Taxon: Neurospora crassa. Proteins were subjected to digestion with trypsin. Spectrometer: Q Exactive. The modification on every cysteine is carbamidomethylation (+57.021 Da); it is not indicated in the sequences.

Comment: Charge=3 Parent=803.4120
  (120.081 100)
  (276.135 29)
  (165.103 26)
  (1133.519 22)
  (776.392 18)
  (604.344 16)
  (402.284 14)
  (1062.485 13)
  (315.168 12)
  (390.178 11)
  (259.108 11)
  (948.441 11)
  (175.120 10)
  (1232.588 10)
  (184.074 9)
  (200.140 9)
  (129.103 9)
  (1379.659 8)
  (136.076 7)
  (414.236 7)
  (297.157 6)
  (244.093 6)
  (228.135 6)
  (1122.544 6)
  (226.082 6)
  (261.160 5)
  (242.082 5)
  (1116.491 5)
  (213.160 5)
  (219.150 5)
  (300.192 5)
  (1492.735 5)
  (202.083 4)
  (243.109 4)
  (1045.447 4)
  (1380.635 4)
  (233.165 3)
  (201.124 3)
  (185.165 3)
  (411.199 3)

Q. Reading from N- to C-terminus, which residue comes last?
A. The residue is arginine (R).

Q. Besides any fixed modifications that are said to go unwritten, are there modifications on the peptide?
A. No reportable modification.

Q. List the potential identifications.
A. FQNINSLVLFVANGDGDSDKVR
Conf.: 0.99

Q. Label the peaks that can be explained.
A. 175.120: y1 | 402.284: y3 | 604.344: y5 | 776.392: y7 | 948.441: y9 | 1062.485: y10 | 1133.519: y11 | 1232.588: y12 | 1379.659: y13 | 1492.735: y14 | 276.135: b2 | 390.178: b3 | 1116.491: y11-17 | 259.108: b2-17 | 184.074: int. NS-18 | 185.165: int. LV-28 | 200.140: int. NI-28 | 201.124: int. SL | 202.083: int. NS | 213.160: int. LV | 228.135: int. NI | 233.165: int. LF-28 | 243.109: int. QN | 261.160: int. LF | 297.157: int. INS-18 | 300.192: int. SLV | 315.168: int. INS | 414.236: int. NSLV | 120.081: imm(F)